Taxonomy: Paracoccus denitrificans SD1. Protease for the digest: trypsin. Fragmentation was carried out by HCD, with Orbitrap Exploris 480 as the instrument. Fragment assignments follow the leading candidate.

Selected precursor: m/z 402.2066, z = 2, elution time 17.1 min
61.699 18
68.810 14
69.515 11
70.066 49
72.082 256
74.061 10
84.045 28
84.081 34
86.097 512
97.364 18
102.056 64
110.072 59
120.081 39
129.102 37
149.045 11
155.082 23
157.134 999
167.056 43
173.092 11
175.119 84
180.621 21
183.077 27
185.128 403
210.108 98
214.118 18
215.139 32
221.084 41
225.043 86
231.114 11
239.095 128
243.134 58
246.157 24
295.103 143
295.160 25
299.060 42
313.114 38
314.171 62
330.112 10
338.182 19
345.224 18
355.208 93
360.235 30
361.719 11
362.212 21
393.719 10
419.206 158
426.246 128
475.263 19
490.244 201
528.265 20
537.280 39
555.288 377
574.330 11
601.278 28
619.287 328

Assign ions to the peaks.
  175.12 y1 +R
  419.21 y3 +PM[+15.9949]
  490.24 y4 +A
  619.29 y5 +E
  185.13 b2 +AL
  314.17 b3 +E
  355.21 y3-CH4SO
  426.25 y4-CH4SO
  555.29 y5-CH4SO
  601.28 y5-H2O
  157.13 a2
  215.14 int(LE-CO)
  243.13 int(LE)
  70.07 imm P
  84.05 imm E-H2O
  86.10 imm L/I
  102.06 imm E

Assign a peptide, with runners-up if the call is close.
- ALEAPM[+15.9949]R, confident, 98%

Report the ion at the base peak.
The signal at m/z 157.134 corresponds to a2, namely the first 2 residues (AL), charge 1+, minus CO.

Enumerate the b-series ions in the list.
b2 and b3.

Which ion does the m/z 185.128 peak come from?
The ion b2 accounts for m/z 185.128: the first 2 residues (AL), charge 1+.

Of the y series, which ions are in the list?
y1, y3, y4 and y5.